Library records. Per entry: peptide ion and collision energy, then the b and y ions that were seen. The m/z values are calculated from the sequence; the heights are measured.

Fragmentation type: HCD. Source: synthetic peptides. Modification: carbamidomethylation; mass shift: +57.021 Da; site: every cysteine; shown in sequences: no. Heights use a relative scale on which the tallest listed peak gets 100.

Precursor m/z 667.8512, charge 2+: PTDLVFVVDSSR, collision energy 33
- 175.1190 | 5 (y1)
- 199.1077 | 13 (b2)
- 262.1510 | 1 (y2)
- 314.1347 | 63 (b3)
- 349.1830 | 25 (y3)
- 427.2187 | 45 (b4)
- 464.2100 | 8 (y4)
- 526.2871 | 14 (b5)
- 563.2784 | 19 (y5)
- 662.3468 | 27 (y6)
- 673.3555 | 5 (b6)
- 772.4240 | 1 (b7)
- 809.4152 | 100 (y7)
- 871.4924 | 3 (b8)
- 908.4836 | 41 (y8)
- 1021.5677 | 16 (y9)
- 1136.5946 | 27 (y10)
- 1237.6423 | 19 (y11)

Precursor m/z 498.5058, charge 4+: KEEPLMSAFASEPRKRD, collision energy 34
- 134.0448 | 2 (y1)
- 258.1448 | 4 (b2)
- 290.1459 | 2 (y2)
- 336.2010 | 34 (y5^2+)
- 387.1874 | 14 (b3)
- 400.7223 | 1 (y6^2+)
- 408.2020 | 2 (b7^2+)
- 418.2408 | 2 (y3)
- 444.2383 | 21 (y7^2+)
- 479.7569 | 57 (y8^2+)
- 484.2402 | 20 (b4)
- 553.2911 | 97 (y9^2+)
- 588.8096 | 44 (y10^2+)
- 597.3243 | 52 (b5)
- 632.3256 | 100 (y11^2+)
- 671.3947 | 3 (y5)
- 697.8459 | 23 (y12^2+)
- 728.3647 | 11 (b6)
- 815.3968 | 3 (b7)
- 886.4339 | 3 (b8)

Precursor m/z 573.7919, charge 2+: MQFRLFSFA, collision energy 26
- 237.1234 | 42 (y2)
- 260.1064 | 31 (b2)
- 324.1554 | 11 (y3)
- 455.7338 | 18 (b7^2+)
- 676.3599 | 19 (b5)
- 740.4090 | 9 (y6)
- 823.4283 | 36 (b6)
- 887.4774 | 72 (y7)
- 910.4604 | 100 (b7)
- 1015.5359 | 18 (y8)
- 1057.5288 | 22 (b8)

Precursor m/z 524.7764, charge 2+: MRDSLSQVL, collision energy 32
- 132.1019 | 28 (y1)
- 231.1703 | 13 (y2)
- 288.1489 | 11 (b2)
- 302.1496 | 3 (b5^2+)
- 345.6656 | 4 (b6^2+)
- 403.1758 | 1 (b3)
- 409.6949 | 5 (b7^2+)
- 459.2291 | 3 (b8^2+)
- 490.2079 | 7 (b4)
- 603.2919 | 20 (b5)
- 690.3239 | 18 (b6)
- 818.3825 | 100 (b7)
- 917.4509 | 33 (b8)

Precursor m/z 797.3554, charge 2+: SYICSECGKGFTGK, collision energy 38
- 147.1128 | 18 (y1)
- 204.1343 | 29 (y2)
- 251.1026 | 100 (b2)
- 305.1819 | 35 (y3)
- 364.1867 | 12 (b3)
- 427.7131 | 3 (y8^2+)
- 452.2504 | 7 (y4)
- 509.2718 | 34 (y5)
- 615.7657 | 10 (y11^2+)
- 637.3668 | 10 (y6)
- 672.3077 | 3 (y12^2+)
- 694.3882 | 26 (y7)
- 854.4189 | 23 (y8)
- 983.4615 | 10 (y9)
- 1070.4935 | 24 (y10)
- 1230.5242 | 25 (y11)
- 1343.6083 | 6 (y12)

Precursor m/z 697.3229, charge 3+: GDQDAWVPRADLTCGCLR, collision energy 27
- 173.0557 | 9 (b2)
- 175.1190 | 8 (y1)
- 301.1143 | 8 (b3)
- 416.1412 | 9 (b4)
- 487.1783 | 11 (b5)
- 505.2551 | 4 (y4)
- 611.2950 | 4 (y10^2+)
- 659.8214 | 100 (y11^2+)
- 665.2858 | 9 (y5)
- 673.2576 | 6 (b6)
- 709.3556 | 58 (y12^2+)
- 766.3334 | 5 (y6)
- 772.3260 | 4 (b7)
- 802.3952 | 91 (y13^2+)
- 837.9138 | 41 (y14^2+)
- 879.4175 | 6 (y7)
- 895.4272 | 48 (y15^2+)
- 959.4565 | 5 (y16^2+)
- 994.4445 | 2 (y8)